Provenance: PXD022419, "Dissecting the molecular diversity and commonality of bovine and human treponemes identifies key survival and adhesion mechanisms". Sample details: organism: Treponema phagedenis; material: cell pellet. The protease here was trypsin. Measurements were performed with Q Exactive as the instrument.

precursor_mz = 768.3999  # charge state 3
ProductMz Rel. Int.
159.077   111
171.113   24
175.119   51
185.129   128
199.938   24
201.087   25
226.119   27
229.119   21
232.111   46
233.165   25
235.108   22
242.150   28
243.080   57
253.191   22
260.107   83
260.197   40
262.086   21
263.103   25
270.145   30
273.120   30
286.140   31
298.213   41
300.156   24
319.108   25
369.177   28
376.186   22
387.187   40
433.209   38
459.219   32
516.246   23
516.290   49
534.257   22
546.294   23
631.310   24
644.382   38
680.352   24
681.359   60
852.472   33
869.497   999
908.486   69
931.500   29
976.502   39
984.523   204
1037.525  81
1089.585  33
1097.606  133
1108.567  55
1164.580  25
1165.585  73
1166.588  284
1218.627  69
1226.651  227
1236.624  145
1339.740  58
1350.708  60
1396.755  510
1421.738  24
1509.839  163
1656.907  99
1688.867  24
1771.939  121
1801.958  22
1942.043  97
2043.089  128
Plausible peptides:
1. SAASNALDINKELDEDMLIIK	0.90
Molecular formula: C98H167N25O36S
Monoisotopic mass: 2302.1726 Da
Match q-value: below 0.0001
Neutral mass: 2302.178 Da
Order taken from the database: A3-A6, D8-K11, D14-I19, I20-K21
Assigned peaks: y2 = 260.197, y8 = 976.502, y9 = 1089.585, y10 = 1218.627, y14 = 1688.867, y15 = 1801.958, y20^2 = 1108.567, b2 = 159.077
Probably mixed in: VC[Carbamidomethyl]TGLDFLGLEIDPQKNNIR, 3+, precursor 768.07. Ions: y1 = 175.119, b2 = 260.107, y4 = 516.290, y5 = 644.382, y7 = 869.497, y8 = 984.523, y9 = 1097.606, y10 = 1226.651, y12 = 1396.755, y13 = 1509.839, y14 = 1656.907, y15 = 1771.939, y17 = 1942.043, y18 = 2043.089